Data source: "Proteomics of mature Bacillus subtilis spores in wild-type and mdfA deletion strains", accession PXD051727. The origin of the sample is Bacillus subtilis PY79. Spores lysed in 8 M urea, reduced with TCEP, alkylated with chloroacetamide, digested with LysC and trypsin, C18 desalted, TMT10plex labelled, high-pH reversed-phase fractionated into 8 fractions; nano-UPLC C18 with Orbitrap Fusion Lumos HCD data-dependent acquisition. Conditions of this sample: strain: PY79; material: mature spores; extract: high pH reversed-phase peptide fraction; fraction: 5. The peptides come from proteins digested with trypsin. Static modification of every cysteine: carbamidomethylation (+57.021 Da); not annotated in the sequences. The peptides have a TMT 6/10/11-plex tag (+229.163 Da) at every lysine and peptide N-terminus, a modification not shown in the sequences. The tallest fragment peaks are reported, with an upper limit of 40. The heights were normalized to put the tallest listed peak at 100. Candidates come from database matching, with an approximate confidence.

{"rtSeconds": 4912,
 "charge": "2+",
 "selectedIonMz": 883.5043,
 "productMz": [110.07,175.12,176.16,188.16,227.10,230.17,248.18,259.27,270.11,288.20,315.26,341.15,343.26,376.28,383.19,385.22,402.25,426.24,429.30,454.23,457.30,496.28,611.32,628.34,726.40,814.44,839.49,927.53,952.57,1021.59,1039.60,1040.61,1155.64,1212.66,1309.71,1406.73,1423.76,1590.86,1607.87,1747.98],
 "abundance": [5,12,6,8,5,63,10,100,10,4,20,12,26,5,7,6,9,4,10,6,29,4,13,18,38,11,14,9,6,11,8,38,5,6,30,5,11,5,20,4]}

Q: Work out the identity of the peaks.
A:
| m/z | ion |
|---|---|
| 175.12 | y(1) +R |
| 288.20 | y(2) +I |
| 402.25 | y(3) +N |
| 628.34 | y(5) +PE |
| 814.44 | y(7) +SV |
| 927.53 | y(8) +I |
| 1040.61 | y(9) +L |
| 1155.64 | y(10) +D |
| 1212.66 | y(11) +G |
| 1309.71 | y(12) +P |
| 1423.76 | y(13) +N |
| 343.26 | b(1) +L |
| 457.30 | b(2) +N |
| 726.40 | b(5) +PGD |
| 839.49 | b(6) +L |
| 952.57 | b(7) +I |
| 1039.60 | b(8) +S |
| 385.22 | y(3)-NH3 |
| 611.32 | y(5)-NH3 |
| 1406.73 | y(13)-NH3 |
| 1021.59 | b(8)-H2O |
| 315.26 | a(1) |
| 429.30 | a(2) |
| 227.10 | int. PE |
| 270.11 | int. PGD |
| 341.15 | int. PEN |
| 383.19 | int. PGDL |
| 454.23 | int. PENI |
| 496.28 | int. PGDLI |
| 230.17 | intact tag |

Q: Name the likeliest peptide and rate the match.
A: LNPGDLISVPENIR (99%)

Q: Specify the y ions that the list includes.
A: y1, y2, y3, y5, y7, y8, y9, y10, y11, y12 and y13.

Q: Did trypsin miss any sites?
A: Missed cleavages: none.